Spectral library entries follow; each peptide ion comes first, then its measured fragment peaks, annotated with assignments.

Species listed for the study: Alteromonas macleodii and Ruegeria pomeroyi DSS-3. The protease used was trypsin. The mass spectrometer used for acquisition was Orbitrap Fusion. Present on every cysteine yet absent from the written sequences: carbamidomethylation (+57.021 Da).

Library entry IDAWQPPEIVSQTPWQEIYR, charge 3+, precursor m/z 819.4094
159.0911 [439] immonium W
175.1185 [229] y1
185.1641 [55]
199.1802 [49]
201.1227 [354] a2
216.0970 [103]
223.1071 [129]
227.1027 [121]
227.1745 [95]
229.1177 [289] b2
232.1400 [110]
251.1022 [60]
256.1436 [544]
284.1388 [999]
300.1534 [168] b3
315.1430 [97]
324.1541 [148] int(PPE)
339.1666 [60]
360.1970 [90]
415.1785 [257]
437.2362 [145] int(PPEI)
442.2649 [44]
451.2669 [44] y3
458.2376 [99]
488.2578 [136]
496.2525 [146] y7²⁺
501.2075 [55] int(DAWQ)
503.2726 [51]
536.3077 [93] int(PPEIV)
578.2860 [49]
614.2898 [49] b5
643.2886 [119]
651.3195 [237]
666.3505 [49]
703.8475 [95] y11²⁺
704.3456 [235]
708.3677 [129] y5
743.4054 [87]
744.4006 [142]
764.4050 [320]
773.4133 [58]
879.4297 [474]
894.4451 [52] y6
897.9755 [103]
913.4662 [142] y15-NH3²⁺
921.9713 [197] y15²⁺
929.5283 [114]
991.4959 [704] y7
992.5093 [789]
1048.5472 [128]
1053.5554 [45]
1054.0714 [97]
1085.6274 [191]
1092.5499 [178] y8
1123.5540 [539]
1124.5565 [601]
1192.6288 [51]
1193.6407 [56]
1198.6793 [133]
1307.6342 [128] y10
1309.6371 [134]
1310.6255 [260]
1406.6976 [127] y11
1407.6917 [251]
Est. probability: 99%

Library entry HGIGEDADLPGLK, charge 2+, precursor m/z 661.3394
150.0652 [23]
155.0812 [178] int(PG)
167.0925 [100] a2
171.1114 [24] int(GI)
173.0910 [24]
175.1191 [62]
185.0915 [31]
187.0705 [39] int(GE)
195.0872 [691] b2
240.1701 [57]
253.0916 [21]
260.1964 [112] y2
262.1657 [26]
268.1649 [159] int(LPG)
280.1766 [32] a3
286.1749 [26]
290.1605 [276] b3-H2O
302.0981 [46] int(GED)
308.1708 [239] b3
317.2174 [100] y3
353.2542 [26]
365.1925 [40] b4
396.2595 [41] y4-H2O
414.2704 [999] y4
470.1526 [19]
472.2027 [21]
488.1595 [37]
494.2353 [70] b5
509.3431 [47]
527.3542 [287] y5
556.2262 [23]
573.2447 [19]
591.2537 [20] b6-H2O
601.2458 [34]
609.2598 [81] b6
640.2578 [20]
642.3866 [26] y6
652.3327 [111] precursor-H2O²⁺
658.2668 [28]
680.2955 [39] b7
713.4200 [79] y7
730.3851 [46]
731.3908 [52]
743.3577 [19]
771.3508 [19]
777.3113 [66] b8-H2O
795.3249 [433] b8
828.4431 [55] y8
863.3982 [26]
868.4017 [19]
880.4147 [103] a9
890.3989 [58] b9-H2O
908.4096 [289] b9
916.4664 [19]
917.4581 [42]
957.4847 [25] y9
1014.5075 [258] y10
1044.4825 [21]
1062.4816 [135] b11
1071.6199 [19]
1127.5953 [123] y11
1147.5776 [30] a12
1175.5605 [49] b12
1184.6149 [251] y12
Est. probability: 99%

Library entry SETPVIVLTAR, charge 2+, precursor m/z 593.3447
153.1017 [54]
154.0493 [47]
158.0928 [64] y1-NH3
169.0967 [47]
169.1333 [414] int(PV-CO)
171.0760 [111]
171.1123 [112] int(TP-CO)
173.1284 [80]
175.1187 [379] y1
181.0966 [69] int(TP-H2O)
183.1492 [75]
185.1645 [91] int(VI-CO)
186.1233 [62]
187.0709 [40]
187.1439 [121] int(LT-CO)
189.0867 [433] a2
197.1282 [428] int(PV)
199.1073 [75] int(TP)
200.1392 [49]
201.1235 [101]
207.1124 [40]
213.0867 [48]
213.1596 [62] int(VI)
215.1384 [69] int(LT)
217.0815 [729] b2
221.1283 [201]
246.1563 [45] y2
249.1220 [36]
262.1511 [159]
272.1239 [48]
280.1650 [104] int(TPV-H2O)
283.1758 [80]
298.1753 [87] int(TPV)
300.1189 [51] b3-H2O
304.1613 [49]
310.2118 [142] int(PVI)
311.1353 [41]
318.1295 [135] b3
333.1873 [26]
347.2018 [103] y3
397.1781 [26]
403.2300 [108]
409.2802 [65] int(PVIV)
411.2623 [38] int(TPVI)
434.7840 [195] y8²⁺
446.2708 [46]
460.2871 [264] y4
476.2993 [88] y9-H2O²⁺
485.3058 [54] y9²⁺
496.2424 [45] b5-H2O
502.2964 [39]
559.3562 [540] y5
644.3680 [54]
672.4390 [843] y6
686.3906 [42]
697.8154 [43]
771.5063 [296] y7
868.5600 [999] y8
886.4913 [44]
887.5011 [59]
899.3706 [65]
969.6136 [155] y9
998.4414 [57]
1096.6321 [78]
Est. probability: 99%

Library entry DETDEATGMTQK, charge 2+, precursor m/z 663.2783
157.0607 [26]
171.0762 [53]
172.0600 [30]
175.1187 [39]
181.0605 [212]
185.0555 [41]
189.0867 [60]
195.0762 [32]
199.0711 [164]
200.0547 [21]
212.1025 [27] int(TQ-H2O)
213.0860 [30]
217.0815 [999] a2
227.0661 [40] b2-H2O
230.1131 [99] int(TQ)
239.1495 [28]
240.1336 [32]
245.0763 [857] b2
257.1602 [81] y2-H2O
258.1440 [130] y2-NH3
275.1709 [112] y2
282.1080 [31]
284.1240 [21]
290.1158 [31] int(TGM)
300.1188 [65]
310.1026 [69]
316.1134 [64] int(DEA)
318.1305 [26] a3
323.1712 [27]
328.1131 [145] b3-H2O
341.1449 [22]
346.1236 [185] b3
356.1079 [25]
358.2071 [21] y3-H2O
359.1914 [23] y3-NH3
361.1513 [41] int(MTQ)
371.1550 [26]
373.1535 [33]
376.2183 [317] y3
386.2134 [41]
389.1425 [24]
391.1633 [24] int(TGMT)
399.1520 [37]
400.1631 [23]
417.1620 [52] int(TDEA)
425.1300 [41]
439.1433 [23]
443.1404 [66] b4-H2O
461.1517 [58] b4
507.2593 [67] y4
554.1694 [21]
564.2800 [311] y5
572.1746 [23]
647.3157 [41] y6-H2O
665.3272 [417] y6
688.2551 [23]
718.3546 [51] y7-H2O
736.3644 [413] y7
847.3969 [94] y8-H2O
865.4072 [238] y8
962.4268 [33] y9-H2O
980.4345 [245] y9
1063.4700 [42] y10-H2O
1081.4818 [252] y10
Est. probability: 99%

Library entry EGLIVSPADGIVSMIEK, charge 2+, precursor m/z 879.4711
159.0914 [54]
169.0605 [67] b2-H2O
169.0967 [45] int(PA)
171.1124 [61] int(GL)
175.1187 [64]
185.1647 [82] int(IV-CO)
187.0711 [466] b2
187.1066 [56] int(VS)
199.1804 [69]
213.1597 [86] int(IV)
229.1180 [47]
254.1490 [149]
258.1441 [68] y2-H2O
272.1593 [156] a3
274.1035 [54]
276.1558 [70] y2
282.1449 [153] b3-H2O
284.1246 [123] int(PAD)
284.1962 [103] int(GLI)
286.1397 [103] int(DGI)
300.1554 [999] b3
341.1447 [82] int(PADG)
354.2029 [80]
367.2338 [221]
369.1767 [101]
371.1560 [45] int(SPAD)
371.2280 [108] y3-H2O
385.2451 [225] a4
387.1867 [85]
389.2384 [48] y3
395.2290 [163] b4-H2O
399.2246 [125]
413.2390 [281] b4
426.2365 [75]
454.2283 [119] int(PADGI)
466.2763 [127]
482.2612 [73]
484.3158 [77] a5
486.2567 [69]
500.2726 [58]
512.3082 [57] b5
513.2569 [59]
520.2808 [69] y4
541.2639 [67]
553.2943 [78] int(PADGIV)
554.3055 [53]
580.3057 [125] y11²⁺
581.3342 [58] b6-H2O
607.3107 [318] y5
640.3299 [129]
676.4126 [136]
706.3804 [193] y6
753.3571 [47]
771.3687 [60]
788.4050 [92]
858.3967 [55]
876.4845 [245] y8
884.4510 [56]
901.4902 [71]
991.5107 [101] y9
1062.5469 [78] y10
1159.5999 [767] y11
1246.6346 [796] y12
1345.7053 [425] y13
Est. probability: 99%